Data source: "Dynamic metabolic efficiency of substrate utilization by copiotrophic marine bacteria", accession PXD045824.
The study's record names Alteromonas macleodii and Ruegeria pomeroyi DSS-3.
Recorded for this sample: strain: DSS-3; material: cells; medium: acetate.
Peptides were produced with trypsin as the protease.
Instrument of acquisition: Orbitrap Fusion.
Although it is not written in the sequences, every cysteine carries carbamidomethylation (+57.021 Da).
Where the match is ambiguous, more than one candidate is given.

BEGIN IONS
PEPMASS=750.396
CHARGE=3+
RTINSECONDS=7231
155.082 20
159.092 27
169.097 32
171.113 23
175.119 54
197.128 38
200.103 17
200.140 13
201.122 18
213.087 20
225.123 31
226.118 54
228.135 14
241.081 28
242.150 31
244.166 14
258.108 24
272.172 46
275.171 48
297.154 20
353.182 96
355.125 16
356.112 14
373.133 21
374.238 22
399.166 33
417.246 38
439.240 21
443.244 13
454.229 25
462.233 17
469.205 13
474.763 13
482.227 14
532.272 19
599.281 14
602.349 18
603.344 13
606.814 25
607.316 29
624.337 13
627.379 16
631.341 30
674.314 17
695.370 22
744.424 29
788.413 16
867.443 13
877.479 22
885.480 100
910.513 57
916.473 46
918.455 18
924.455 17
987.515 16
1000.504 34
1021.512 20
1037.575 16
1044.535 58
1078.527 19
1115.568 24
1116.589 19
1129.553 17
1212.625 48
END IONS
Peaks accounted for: {"175.119": "y1", "417.246": "y3", "532.272": "y4", "631.341": "y5", "744.424": "y6", "916.473": "y8", "987.515": "y9", "1044.535": "y10", "1115.568": "y11", "1212.625": "y12", "606.814": "y12(2+)", "197.128": "b2", "624.337": "b6", "695.370": "b7", "607.316": "b6-17", "877.479": "b9-18", "226.118": "internal PAG", "454.229": "internal PDLQ", "469.205": "internal PAGAGD"}
Top candidate: VPDLQAALSAAPAGAGDIVDLER
ID confidence: 0.99
Next best: none in contention
Explained intensity: 35%; From protein: Glyoxalase-like domain-containing protein (SPO1106, Q5LUE8); Organism: Ruegeria pomeroyi; Residues whose order the peaks leave open: V1-P2, D3-A6, L8-A11, G16-D17, L21-E22
Probably mixed in: AGAPLGHDFCCINLSDNLKPWPLIER (4+, m/z 749.12): b3 200.103, b4 297.154, y5 627.379, y7 910.513